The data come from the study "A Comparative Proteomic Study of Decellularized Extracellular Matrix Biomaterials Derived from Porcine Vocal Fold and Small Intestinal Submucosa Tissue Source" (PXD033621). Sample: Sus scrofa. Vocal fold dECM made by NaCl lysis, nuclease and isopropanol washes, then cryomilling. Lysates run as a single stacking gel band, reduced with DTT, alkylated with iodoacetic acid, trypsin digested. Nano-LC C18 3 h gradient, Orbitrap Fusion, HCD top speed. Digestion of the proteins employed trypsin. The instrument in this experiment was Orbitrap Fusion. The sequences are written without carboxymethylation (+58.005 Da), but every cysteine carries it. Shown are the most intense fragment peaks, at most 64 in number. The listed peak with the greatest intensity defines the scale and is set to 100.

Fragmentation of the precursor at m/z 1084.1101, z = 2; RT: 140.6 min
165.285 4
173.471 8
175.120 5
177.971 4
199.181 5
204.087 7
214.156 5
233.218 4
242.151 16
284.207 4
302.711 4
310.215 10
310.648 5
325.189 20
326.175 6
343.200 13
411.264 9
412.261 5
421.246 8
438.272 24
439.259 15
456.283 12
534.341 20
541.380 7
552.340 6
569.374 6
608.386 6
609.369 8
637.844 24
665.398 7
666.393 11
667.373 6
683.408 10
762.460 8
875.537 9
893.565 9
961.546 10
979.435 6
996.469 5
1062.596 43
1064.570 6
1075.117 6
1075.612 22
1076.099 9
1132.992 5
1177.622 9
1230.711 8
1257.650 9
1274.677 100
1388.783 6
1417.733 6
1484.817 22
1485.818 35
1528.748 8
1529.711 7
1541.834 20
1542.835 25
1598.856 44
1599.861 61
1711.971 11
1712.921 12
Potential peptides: {"QLTLLGGPIPN[Deamidated]TGAALDFVLR": "98%"}
Modified residues: deamidation on N11
Molecular formula: C99H163N25O29
Monoisotopic mass: 2166.2049 Da
Precursor error: +0.4 ppm
Intensity explained: 77%
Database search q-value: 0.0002
Measured neutral mass: 2166.206 Da
Fragment assignments:
y1 175.120
a2 214.156
b2 242.151
b3-H2O 325.189
b3-NH3 326.175
b3 343.200
b4-H2O 438.272
b4-NH3 439.259
b4 456.283
y4 534.341
b5-NH3 552.340
b5 569.374
b6-H2O 608.386
b6-NH3 609.369
y12^2 637.844
b7-H2O 665.398
b7-NH3 666.393
b7 683.408
y6 762.460
b9-H2O 875.537
y9 961.546
y10 1062.596
p-H2O^2 1075.117
p-NH3^2 1075.612
y11 1177.622
y12-NH3 1257.650
y12 1274.677
y14 1484.817
y14 13C 1485.818
y15 1541.834
y15 13C 1542.835
y16 1598.856
y16 13C 1599.861